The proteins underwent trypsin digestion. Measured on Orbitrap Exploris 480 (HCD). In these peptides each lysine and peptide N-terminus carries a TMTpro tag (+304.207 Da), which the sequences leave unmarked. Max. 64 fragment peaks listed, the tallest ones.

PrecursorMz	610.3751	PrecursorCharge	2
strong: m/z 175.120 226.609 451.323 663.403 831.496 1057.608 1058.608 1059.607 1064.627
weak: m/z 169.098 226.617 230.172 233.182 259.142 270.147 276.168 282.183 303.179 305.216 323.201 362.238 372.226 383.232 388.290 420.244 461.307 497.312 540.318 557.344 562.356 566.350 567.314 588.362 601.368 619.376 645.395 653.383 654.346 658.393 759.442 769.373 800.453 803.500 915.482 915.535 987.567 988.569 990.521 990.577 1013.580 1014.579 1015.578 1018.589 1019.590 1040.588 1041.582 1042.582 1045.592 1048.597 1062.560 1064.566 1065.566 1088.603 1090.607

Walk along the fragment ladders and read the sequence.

A neutral mass of 1218.736 Da follows from the precursor at m/z 610.3751 with charge 2+.

y ions read from the C-terminal end; the starting point is water plus a proton (19.018):
y1 175.120: +156.102 = R
y2 276.168: +101.048 = T
y? 557.344: +281.176 = a stretch that the mass alone does not identify
y? 658.393: +101.049 = T
y? 759.442: +101.049 = T
The gap from the last y ion to the whole peptide (MH+) is 460.30, which corresponds to maybe R, or G + V, after taking off the terminal +304.21; order not shown

b series, read from the N-terminus, beginning at a proton (1.007):
b1 362.238: +361.231 = G with the terminal +304.21
b2 461.307: +99.069 = V
b3 562.356: +101.049 = T
b4 663.403: +101.047 = T
b6 831.496: +168.093 = maybe A + P; order not shown
Mass difference, last b ion to MH+ minus H2O: 370.24 = a stretch that the mass alone does not identify

b 831.496 plus y 276.168 differs from the neutral mass plus two protons by 113.09 = L/I

From these steps alone: GVTT[gap 168.093]LTR. Read L as L or I.

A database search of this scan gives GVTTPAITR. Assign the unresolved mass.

Gap 168.093 -> PA (168.090)
The peptide's calculated mass is 1218.726 Da.

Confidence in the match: high
Peaks accounted for: 175.120: y1; 663.403: b4; 831.496: b6; 557.344: y5; 540.318: y5-NH3; 305.216: tag ion; 645.395: b4-H2O; 759.442: y7; 276.168: y2; 259.142: y2-NH3; 282.183: int(PAI); 562.356: b3; 461.307: b2; 383.232: int(TPAI); 658.393: y6; 601.368: precursor-H2O 2+; 803.500: a6; 362.238: b1; 372.226: y3-NH3; 270.147: int(TPA)